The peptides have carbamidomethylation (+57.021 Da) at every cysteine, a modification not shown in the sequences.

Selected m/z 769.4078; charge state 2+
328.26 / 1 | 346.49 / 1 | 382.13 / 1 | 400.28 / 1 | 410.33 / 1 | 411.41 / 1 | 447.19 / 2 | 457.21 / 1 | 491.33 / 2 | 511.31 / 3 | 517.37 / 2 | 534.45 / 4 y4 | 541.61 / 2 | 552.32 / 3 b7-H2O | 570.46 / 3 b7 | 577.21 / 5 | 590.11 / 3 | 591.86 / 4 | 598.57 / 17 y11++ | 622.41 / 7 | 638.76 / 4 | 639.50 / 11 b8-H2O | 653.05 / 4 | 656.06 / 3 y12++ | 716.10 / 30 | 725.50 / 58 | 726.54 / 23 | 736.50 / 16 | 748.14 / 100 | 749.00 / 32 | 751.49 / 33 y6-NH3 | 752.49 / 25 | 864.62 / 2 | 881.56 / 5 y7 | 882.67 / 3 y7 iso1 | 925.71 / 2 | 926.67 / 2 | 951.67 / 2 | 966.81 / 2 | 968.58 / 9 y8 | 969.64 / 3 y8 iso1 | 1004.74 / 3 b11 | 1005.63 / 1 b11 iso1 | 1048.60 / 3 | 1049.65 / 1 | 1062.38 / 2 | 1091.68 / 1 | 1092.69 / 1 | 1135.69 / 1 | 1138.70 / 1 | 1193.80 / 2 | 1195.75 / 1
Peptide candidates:
1. GAVDGGLSIPHSTK[Carbamyl]R	0.85
Precursor error: +0.1 ppm
Matched intensity: 22%
Backbone bonds with an ion: 5 of 14
Measured neutral mass: 1536.801 Da

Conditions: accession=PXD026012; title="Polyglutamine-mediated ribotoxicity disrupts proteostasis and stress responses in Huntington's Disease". The study covers Homo sapiens and Mus musculus. Recorded for this sample: method: CID, ion trap MS/MS peak list (MaxQuant). Cleavage enzyme: trypsin. Fragment tolerance: 0.5 m/z.